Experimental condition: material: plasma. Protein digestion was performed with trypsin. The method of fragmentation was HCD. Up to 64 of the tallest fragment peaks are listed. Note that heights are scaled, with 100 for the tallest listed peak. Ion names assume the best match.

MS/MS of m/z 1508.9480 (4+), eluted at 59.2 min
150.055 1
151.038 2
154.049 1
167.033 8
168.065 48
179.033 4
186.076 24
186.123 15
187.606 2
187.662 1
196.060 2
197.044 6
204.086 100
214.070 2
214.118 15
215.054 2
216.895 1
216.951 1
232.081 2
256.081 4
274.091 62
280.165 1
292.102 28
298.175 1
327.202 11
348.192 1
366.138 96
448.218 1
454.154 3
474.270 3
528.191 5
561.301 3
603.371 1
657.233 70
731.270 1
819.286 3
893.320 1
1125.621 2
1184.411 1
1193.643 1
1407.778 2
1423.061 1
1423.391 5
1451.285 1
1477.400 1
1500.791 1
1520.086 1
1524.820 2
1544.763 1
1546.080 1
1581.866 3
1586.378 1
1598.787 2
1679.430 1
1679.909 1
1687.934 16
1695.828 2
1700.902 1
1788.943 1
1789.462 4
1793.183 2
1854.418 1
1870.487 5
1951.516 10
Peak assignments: none made
Interpretation: unknown
Measured neutral mass: 6031.763 Da